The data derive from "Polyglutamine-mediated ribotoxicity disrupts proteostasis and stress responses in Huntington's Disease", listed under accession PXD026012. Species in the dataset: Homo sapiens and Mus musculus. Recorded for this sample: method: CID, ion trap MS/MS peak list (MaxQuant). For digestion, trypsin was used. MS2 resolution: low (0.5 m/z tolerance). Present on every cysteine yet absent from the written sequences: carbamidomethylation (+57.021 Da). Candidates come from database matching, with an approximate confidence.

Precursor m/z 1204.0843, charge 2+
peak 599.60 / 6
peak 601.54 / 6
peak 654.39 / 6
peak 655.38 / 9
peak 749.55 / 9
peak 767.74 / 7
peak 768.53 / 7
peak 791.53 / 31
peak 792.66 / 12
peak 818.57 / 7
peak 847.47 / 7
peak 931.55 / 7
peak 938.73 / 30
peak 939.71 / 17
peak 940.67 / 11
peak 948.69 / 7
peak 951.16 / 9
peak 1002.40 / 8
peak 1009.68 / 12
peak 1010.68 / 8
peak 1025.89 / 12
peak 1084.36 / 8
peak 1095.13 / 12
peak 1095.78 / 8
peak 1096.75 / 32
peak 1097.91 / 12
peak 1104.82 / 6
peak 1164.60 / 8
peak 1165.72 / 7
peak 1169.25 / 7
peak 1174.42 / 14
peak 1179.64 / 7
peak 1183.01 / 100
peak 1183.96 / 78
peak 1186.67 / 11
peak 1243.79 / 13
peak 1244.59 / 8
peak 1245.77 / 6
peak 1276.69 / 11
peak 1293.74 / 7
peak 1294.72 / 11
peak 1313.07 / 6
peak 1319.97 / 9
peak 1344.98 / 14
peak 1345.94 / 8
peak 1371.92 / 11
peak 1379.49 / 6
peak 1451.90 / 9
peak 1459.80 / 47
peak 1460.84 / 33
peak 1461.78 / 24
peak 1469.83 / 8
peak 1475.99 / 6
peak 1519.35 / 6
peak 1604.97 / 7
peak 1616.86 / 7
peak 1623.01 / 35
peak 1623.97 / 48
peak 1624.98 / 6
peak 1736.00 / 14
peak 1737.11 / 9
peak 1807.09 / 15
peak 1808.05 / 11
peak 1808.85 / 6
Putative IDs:
#1 (+43.01)-SIDNKALYDTFSAFGNILSCK, low
#2 SIDNK(+43.01)ALYDTFSAFGNILSCK, very low
Observed mass: 2406.154 Da
Peaks accounted for for the leading candidate: 601.54 (b5); 654.39 (b6-H2O); 655.38 (b6-NH3); 768.53 (b7-NH3); 791.53 (y7); 792.66 (y7 13C); 931.55 (b8-NH3); 938.73 (y8); 939.71 (y8 13C); 948.69 (b8); 951.16 (b17²⁺); 1009.68 (y9); 1010.68 (y9 13C); 1096.75 (y10); 1097.91 (y10 13C); 1164.60 (b10); 1165.72 (b10 13C); 1243.79 (y11); 1293.74 (b11-H2O); 1294.72 (b11-NH3); 1344.98 (y12); 1345.94 (y12 13C); 1451.90 (b13-H2O); 1459.80 (y13); 1460.84 (y13 13C); 1469.83 (b13); 1604.97 (y14-H2O); 1616.86 (b14); 1623.01 (y14); 1736.00 (y15); 1737.11 (y15 13C); 1807.09 (y16); 1808.05 (y16 13C)